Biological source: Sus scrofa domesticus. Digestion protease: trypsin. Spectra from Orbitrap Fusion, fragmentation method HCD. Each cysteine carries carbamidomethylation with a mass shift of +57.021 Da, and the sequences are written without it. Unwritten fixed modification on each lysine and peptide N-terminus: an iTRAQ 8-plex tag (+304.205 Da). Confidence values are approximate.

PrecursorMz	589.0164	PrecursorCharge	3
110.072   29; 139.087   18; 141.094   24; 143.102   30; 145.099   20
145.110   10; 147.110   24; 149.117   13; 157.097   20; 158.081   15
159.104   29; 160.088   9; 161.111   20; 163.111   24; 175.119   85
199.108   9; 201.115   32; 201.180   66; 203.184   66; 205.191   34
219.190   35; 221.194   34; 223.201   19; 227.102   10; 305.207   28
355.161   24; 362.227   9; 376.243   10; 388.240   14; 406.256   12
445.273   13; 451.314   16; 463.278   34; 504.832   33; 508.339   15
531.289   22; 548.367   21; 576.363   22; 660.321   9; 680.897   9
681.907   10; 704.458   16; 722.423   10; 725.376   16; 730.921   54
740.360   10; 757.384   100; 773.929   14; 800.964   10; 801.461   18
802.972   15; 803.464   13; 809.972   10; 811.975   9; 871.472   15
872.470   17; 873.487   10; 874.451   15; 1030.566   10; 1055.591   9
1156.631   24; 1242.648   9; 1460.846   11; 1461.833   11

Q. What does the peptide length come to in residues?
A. Its length is 10 residues.

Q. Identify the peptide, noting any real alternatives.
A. TGIKPEQVER, almost certain, 99%

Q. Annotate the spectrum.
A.
175.119	y1
355.161	int PEQ
406.256	b1
445.273	b2-H2O
463.278	b2
504.832	b4²⁺
531.289	y4
548.367	a3
576.363	b3
660.321	y5
681.907	b7²⁺
740.360	y6-NH3
757.384	y6